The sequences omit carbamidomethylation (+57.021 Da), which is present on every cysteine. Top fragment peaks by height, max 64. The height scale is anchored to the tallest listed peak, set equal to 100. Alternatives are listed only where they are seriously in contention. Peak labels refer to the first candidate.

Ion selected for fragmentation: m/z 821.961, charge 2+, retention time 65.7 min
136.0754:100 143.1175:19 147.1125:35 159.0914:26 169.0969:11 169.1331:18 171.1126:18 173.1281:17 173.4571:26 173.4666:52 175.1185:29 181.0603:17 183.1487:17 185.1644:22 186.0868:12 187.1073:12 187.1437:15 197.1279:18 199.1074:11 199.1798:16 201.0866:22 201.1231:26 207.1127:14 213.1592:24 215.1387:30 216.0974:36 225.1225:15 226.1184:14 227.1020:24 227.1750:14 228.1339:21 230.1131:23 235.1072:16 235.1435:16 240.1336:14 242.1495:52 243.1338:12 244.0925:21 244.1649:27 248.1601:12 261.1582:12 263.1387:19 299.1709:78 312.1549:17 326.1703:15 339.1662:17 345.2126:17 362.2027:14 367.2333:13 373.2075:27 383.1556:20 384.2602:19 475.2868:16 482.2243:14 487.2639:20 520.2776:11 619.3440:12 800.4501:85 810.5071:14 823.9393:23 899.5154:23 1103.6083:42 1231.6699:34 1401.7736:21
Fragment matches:
800.4501 y7
299.1709 b3
242.1495 b2
1103.6083 y10
147.1125 y1
1231.6699 y12
899.5154 y8
228.1339 int(GIG)
1401.7736 y14
475.2868 y4
225.1225 b2-NH3
326.1703 int(VPE)
362.2027 y3
186.0868 int(GAG)
248.1601 y2
Top candidate: IQGIGAGFVPEVLNTK
Posterior probability: 0.99
Chemical formula: C75H123N19O22
Bond coverage: 10 of 15
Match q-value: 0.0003
Measured neutral mass: 1641.907 Da
Order not fixed by the main ion series: I1-Q2, G5-A6, G7-F8, P10-V12

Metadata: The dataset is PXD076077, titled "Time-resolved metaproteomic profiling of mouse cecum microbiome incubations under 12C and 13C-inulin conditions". The peptides come from proteins digested with trypsin. The measurements used Orbitrap Fusion as the mass spectrometer and HCD for fragmentation.